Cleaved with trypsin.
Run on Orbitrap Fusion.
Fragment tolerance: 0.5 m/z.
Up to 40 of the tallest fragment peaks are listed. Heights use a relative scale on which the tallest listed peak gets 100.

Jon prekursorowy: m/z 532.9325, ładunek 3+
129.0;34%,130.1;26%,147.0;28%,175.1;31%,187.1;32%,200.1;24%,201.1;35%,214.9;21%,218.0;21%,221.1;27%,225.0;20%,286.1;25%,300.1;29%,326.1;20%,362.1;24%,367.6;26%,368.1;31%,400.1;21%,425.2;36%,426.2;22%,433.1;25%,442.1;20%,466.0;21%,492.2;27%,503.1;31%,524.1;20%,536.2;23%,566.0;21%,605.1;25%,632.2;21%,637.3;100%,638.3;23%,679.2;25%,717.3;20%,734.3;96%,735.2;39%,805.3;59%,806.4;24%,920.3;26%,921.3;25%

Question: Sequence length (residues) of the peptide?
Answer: 14 amino acid residues.

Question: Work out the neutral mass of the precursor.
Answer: 1595.776 Da, from (m/z − 1.00728) × 3.

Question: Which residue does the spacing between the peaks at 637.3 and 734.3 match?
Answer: Subtraction gives 97.0, which matches the residue mass of proline (P) (97.1).

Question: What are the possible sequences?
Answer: IADVFMDAPPDIHR (99%)

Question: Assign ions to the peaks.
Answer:
  175.1 y(1)
  425.2 y(3)
  637.3 y(5)
  734.3 y(6)
  368.1 y(6)²⁺
  805.3 y(7)
  920.3 y(8)
  300.1 b(3)
  717.3 y(6)-NH3
  638.3 y(5) iso1
  735.2 y(6) iso1
  806.4 y(7) iso1

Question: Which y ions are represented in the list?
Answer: y1, y3, y5, y6, y7 and y8.

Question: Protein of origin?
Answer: Patatin (Tery_1796, Q114L9), residues 257 to 270.

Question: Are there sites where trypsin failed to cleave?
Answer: The peptide contains none.

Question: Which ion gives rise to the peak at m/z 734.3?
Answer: m/z 734.3 corresponds to y(6), i.e. the last 6 residues (PPDIHR), charge 1+.